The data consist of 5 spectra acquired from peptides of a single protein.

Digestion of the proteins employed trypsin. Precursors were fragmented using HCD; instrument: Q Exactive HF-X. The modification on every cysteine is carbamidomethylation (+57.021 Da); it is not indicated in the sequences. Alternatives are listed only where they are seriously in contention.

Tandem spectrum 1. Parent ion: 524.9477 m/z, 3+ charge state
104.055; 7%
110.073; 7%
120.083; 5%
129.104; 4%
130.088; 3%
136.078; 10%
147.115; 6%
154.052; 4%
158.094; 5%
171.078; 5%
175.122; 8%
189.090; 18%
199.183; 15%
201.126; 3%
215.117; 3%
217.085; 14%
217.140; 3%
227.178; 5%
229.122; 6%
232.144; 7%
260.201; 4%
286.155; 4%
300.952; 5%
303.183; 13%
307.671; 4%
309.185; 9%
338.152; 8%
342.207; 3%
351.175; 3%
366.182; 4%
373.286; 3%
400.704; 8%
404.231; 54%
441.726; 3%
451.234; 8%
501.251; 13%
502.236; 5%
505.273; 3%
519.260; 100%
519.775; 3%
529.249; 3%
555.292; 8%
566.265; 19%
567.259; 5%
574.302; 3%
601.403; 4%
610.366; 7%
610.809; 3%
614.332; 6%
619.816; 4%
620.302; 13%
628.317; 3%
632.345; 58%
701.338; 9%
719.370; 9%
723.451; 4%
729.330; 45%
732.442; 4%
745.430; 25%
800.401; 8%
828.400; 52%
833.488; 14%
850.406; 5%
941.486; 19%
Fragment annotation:
ion	m/z
y(5)	519.260
y(6)	632.345
y(4)	404.231
b(7)	828.400
b(6)	729.330
y(7)	745.430
b(8)	941.486
b(5)	566.265
int(DT-CO)	189.090
int(LI-CO)	199.183
int(DT)	217.085
y(3)	303.183
y(5)-H2O	501.251
imm Y	136.078
a(6)	701.338
a(7)	800.401
y(1)	175.122
b(4)	451.234
b(3)	338.152
y(2)	232.144
imm H	110.073
int(LD)	229.122
y(6)-H2O	614.332
int(LI)	227.178
y(5)-NH3	502.236
y(1)-NH3	158.094
int(HLD)	366.182
y(3)-NH3	286.155
y(6)-H2O^2	307.671
y(2)-NH3	215.117
int(LD-CO)	201.126
int(HLDY)	529.249
int(LID)	342.207
Candidate peptides:
* AEHLDYVLIDTAGR 0.99

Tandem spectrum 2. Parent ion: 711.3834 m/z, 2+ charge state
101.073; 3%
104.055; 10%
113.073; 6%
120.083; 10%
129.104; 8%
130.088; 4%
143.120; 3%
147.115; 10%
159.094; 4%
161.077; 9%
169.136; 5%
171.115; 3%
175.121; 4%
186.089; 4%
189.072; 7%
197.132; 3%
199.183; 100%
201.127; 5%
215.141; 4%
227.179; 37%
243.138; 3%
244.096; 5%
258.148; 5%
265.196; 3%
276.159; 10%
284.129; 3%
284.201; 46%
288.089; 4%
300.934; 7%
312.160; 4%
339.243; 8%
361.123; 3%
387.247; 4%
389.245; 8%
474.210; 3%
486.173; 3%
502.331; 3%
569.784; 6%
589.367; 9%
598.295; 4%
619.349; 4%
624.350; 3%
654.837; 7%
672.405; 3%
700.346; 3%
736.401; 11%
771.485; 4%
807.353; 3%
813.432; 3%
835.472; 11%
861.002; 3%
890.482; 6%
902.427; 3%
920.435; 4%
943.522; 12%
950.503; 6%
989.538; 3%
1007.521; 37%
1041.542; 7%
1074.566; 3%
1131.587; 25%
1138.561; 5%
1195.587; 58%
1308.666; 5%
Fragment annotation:
ion	m/z
a(2)	199.183
y(11)	1195.587
b(3)	284.201
y(9)	1007.521
b(2)	227.179
y(11)-CH4SO	1131.587
y(9)-CH4SO	943.522
y(7)	835.472
y(6)	736.401
y(1)	147.115
imm M	104.055
y(2)	276.159
int(GM-CO)	161.077
y(5)	589.367
y(3)	389.245
y(1)-H2O	129.104
int(GM)	189.072
y(12)^2	654.837
y(10)^2	569.784
y(8)	950.503
y(10)	1138.561
y(12)	1308.666
y(2)-H2O	258.148
int(SL)	201.127
y(1)-NH3	130.088
b(9)	920.435
y(11)^2	598.295
int(IE-CO)	215.141
int(LG-CO)	143.120
int(LG)	171.115
b(9)-H2O	902.427
y(6)-CH4SO	672.405
int(IE)	243.138
y(4)	502.331
y(10)-CH4SO	1074.566
int(GMGD)	361.123
Candidate peptides:
* ILGMGDVM[Oxidation]SLIEK 0.99

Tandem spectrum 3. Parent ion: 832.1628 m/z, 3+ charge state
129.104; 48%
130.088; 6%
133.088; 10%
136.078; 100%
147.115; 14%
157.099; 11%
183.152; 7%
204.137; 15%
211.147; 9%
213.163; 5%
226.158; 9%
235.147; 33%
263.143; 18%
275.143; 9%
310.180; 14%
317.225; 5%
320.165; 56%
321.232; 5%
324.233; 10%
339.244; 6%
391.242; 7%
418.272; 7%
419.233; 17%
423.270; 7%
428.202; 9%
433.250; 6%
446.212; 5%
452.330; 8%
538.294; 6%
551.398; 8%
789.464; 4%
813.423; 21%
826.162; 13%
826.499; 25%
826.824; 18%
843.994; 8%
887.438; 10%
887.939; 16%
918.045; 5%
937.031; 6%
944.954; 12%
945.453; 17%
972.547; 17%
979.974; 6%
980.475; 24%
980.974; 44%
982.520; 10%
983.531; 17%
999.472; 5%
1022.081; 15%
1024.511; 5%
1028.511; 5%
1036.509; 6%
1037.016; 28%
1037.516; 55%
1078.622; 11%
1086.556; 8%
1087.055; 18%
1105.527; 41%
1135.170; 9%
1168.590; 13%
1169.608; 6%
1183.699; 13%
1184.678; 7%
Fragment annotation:
ion	m/z
imm Y	136.078
y(1)-H2O	129.104
precursor-H2O^3 iso1	826.499
y(18)^2	972.547
y(19)^2	1022.081
y(2)	204.137
y(1)	147.115
y(22)^2	1183.699
precursor-H2O^3	826.162
y(20)^2	1078.622
int(PLL)	324.233
b(2)	226.158
y(21)^2	1135.170
b(4)	452.330
b(5)	551.398
y(15)^2	843.994
y(4)	418.272
y(1)-NH3	130.088
b(3)	339.244
y(17)^2	937.031
b(3)-H2O	321.232
b(17)^2	918.045
y(3)	317.225
y(22)^3	789.464
Candidate peptides:
* KPLLVAADVYRPAAIQQLETLGK 0.99

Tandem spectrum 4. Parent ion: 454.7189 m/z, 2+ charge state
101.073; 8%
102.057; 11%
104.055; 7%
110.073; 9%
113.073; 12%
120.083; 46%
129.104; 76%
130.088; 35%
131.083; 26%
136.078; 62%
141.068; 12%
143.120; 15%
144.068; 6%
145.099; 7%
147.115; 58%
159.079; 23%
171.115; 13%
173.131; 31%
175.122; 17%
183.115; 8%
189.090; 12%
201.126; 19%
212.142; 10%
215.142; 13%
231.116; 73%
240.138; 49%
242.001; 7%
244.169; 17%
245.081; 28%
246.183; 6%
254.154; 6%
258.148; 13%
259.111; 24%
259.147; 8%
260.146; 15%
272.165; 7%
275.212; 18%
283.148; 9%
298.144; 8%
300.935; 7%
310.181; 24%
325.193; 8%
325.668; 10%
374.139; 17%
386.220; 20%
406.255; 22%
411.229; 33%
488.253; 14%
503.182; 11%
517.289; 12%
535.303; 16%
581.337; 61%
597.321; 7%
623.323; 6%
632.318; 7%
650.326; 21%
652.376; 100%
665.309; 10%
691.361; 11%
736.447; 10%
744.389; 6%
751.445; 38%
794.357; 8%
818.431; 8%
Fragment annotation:
ion	m/z
y(1)-H2O	129.104
a(2)	231.116
y(1)	147.115
imm F	120.083
y(1)-NH3	130.088
b(2)	259.111
y(3)	406.255
y(5)	650.326
y(2)	275.212
b(3)	374.139
y(4)	535.303
y(4)-H2O	517.289
imm E	102.057
b(4)	503.182
y(5)^2	325.668
y(4)-H2O^2	259.147
imm Q	101.073
imm M	104.055
y(5)-H2O	632.318
Candidate peptides:
* [Gln->pyro-Glu]-QFDEMKK 0.99

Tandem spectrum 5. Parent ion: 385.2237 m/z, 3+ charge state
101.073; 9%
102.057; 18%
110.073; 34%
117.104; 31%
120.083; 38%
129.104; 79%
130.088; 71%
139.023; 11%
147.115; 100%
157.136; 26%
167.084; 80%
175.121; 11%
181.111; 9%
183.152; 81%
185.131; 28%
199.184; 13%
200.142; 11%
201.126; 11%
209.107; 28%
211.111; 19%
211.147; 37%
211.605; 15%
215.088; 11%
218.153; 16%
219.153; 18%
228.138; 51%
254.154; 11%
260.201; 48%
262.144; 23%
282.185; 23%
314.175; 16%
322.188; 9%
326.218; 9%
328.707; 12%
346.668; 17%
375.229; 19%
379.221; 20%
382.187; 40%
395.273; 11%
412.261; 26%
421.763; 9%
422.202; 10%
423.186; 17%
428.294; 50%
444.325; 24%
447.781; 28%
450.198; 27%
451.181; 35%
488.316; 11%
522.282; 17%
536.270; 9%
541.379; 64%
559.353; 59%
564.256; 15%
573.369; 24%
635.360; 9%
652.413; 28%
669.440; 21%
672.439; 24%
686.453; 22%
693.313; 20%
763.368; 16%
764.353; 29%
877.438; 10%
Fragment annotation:
ion	m/z
y(1)	147.115
y(1)-H2O	129.104
y(1)-NH3	130.088
y(2)	260.201
b(7)-H2O^2	382.187
b(4)-NH3	451.181
imm H	110.073
b(7)-NH3	764.353
y(8)^2	447.781
b(4)-H2O	450.198
y(7)^2	412.261
y(4)	444.325
y(5)	573.369
y(6)	686.453
precursor-H2O^3	379.221
b(6)-NH3	693.313
imm E	102.057
b(6)-H2O^2	346.668
int(IEA)	314.175
b(7)-H2O	763.368
b(8)-NH3	877.438
a(1)	101.073
Candidate peptides:
* QMAHIEAIIK 0.99

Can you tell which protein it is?
Signal recognition particle protein (ffh, A0A1D2K7G6, Brochothrix thermosphacta).

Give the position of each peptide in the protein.
KPLLVAADVYRPAAIQQLETLGK (132-154), AEHLDYVLIDTAGR (182-195), ILGMGDVMSLIEK (295-307), QMAHIEAIIK (372-381), QFDEMKK (419-425).

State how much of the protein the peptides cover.
15%, that is 67 of 454 residues.